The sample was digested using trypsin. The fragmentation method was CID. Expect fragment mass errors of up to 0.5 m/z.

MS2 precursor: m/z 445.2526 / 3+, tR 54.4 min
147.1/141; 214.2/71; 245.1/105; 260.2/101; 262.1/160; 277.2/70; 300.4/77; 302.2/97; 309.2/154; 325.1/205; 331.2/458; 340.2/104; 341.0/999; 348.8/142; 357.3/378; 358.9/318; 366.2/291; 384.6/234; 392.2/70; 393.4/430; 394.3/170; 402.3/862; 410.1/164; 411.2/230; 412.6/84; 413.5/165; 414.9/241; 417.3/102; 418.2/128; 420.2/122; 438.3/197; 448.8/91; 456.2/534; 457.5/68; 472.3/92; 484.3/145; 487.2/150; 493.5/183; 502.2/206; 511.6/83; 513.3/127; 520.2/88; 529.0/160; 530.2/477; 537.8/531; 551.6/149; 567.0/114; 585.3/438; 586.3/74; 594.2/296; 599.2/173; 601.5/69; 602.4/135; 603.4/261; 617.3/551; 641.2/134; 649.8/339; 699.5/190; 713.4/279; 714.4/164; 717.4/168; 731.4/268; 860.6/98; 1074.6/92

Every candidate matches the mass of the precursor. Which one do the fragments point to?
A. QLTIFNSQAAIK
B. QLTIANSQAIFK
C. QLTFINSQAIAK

Answer A: QLTIFNSQAAIK.

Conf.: secure
Interpreted peaks: 147.1 (y(1)); 214.2 (a(2)); 260.2 (y(2)); 300.4 (y(6)-H2O++); 309.2 (y(6)++); 325.1 (b(3)-H2O); 331.2 (y(3)); 358.9 (b(6)++); 366.2 (y(7)++); 402.3 (y(4)); 456.2 (b(4)); 457.5 (b(8)-H2O++); 493.5 (b(9)-H2O++); 502.2 (b(9)++); 513.3 (y(5)-NH3); 529.0 (b(10)-H2O++); 530.2 (y(5)); 537.8 (b(10)++); 585.3 (b(11)-H2O++ or b(5)-H2O); 594.2 (b(11)++ or y(11)-H2O++); 603.4 (b(5) or y(11)++); 617.3 (y(6)); 717.4 (b(6)); 731.4 (y(7)); 1074.6 (b(10))